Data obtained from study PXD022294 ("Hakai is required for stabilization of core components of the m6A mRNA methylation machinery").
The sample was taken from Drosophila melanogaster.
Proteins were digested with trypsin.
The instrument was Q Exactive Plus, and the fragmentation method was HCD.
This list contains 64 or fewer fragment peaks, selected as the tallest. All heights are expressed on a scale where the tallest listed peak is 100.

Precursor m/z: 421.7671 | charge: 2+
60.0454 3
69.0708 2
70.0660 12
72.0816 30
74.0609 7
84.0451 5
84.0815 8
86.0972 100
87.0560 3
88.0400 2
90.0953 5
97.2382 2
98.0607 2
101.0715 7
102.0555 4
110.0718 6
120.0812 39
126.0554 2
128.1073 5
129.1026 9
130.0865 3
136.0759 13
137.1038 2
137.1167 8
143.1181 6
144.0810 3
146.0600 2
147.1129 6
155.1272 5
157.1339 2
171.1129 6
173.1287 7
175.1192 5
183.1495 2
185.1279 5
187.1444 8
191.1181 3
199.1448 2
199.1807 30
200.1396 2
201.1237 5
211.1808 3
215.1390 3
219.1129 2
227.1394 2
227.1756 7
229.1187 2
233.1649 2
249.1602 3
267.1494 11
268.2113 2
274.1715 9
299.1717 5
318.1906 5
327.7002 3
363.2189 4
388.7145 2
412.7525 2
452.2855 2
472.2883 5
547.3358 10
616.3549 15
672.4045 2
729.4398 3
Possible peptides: {"IIGLQYK(+8)": "tentative"}
Observed mass: 841.520 Da
Fragment matches: 84.05 is imm. Q-NH3; 86.10 is imm. L/I; 101.07 is imm. Q; 136.08 is imm. Y; 137.12 is y1-H2O; 155.13 is y1; 199.18 is a2; 227.18 is b2; 299.17 is int(GLQ); 318.19 is y2; 616.35 is y5; 729.44 is y6